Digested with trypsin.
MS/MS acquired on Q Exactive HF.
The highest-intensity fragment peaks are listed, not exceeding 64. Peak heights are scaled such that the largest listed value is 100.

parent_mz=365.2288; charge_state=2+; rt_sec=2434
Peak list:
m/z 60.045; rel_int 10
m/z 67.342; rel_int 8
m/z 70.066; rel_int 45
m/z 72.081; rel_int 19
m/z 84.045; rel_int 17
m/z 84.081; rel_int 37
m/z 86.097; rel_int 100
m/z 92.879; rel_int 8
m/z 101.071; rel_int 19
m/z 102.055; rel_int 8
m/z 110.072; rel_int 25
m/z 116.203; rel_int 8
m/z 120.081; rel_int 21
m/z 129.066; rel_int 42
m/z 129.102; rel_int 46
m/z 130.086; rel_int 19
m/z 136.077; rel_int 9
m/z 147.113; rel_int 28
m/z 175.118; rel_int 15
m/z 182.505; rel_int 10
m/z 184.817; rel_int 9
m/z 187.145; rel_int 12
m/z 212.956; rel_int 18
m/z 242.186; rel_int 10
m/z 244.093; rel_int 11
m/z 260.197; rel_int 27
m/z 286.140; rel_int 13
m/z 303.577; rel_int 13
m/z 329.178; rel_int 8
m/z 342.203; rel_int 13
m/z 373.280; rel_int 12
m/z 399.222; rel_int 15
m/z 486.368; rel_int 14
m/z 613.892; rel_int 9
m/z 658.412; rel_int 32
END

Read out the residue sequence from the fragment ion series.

A precursor at m/z 365.2288 with charge 2+ means a neutral mass of 728.443 Da.

y series read C-terminus first; origin at water plus a proton (19.018):
y1 147.113: +128.095 = K
y2 260.197: +113.084 = L/I
y3 373.280: +113.083 = L/I
y4 486.368: +113.088 = L/I
y6 658.412: +172.044 = a gap (could be D + G, in either order)
Difference between MH+ and the last y ion: 71.04 = A

With a proton (1.007) as the starting point, the b ladder from the N-terminus reads:
b(n) 129.066: +128.059 = a gap (could be Q, or A + G, in either order)
b(n) 244.093: +115.027 = D

Given the precursor mass, the b ion at 129.066 and the y ion at 658.412 break bonds that are 57.02 apart: G

The sequence assigned to this spectrum is AGDLLLK, and its computed mass is 728.443 Da. The mass differences alone cannot distinguish L from I.

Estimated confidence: 99%
Labelled peaks: imm. L/I 86.10 | y1-H2O 129.10 | b2 129.07 | imm. K-NH3 84.08 | y6 658.41 | y1 147.11 | y2 260.20 | y1-NH3 130.09 | a2 101.07 | GDLL internal 399.22 | y4 486.37 | GDL internal 286.14 | DLL internal 342.20 | y3 373.28 | b3 244.09 | y2-H2O 242.19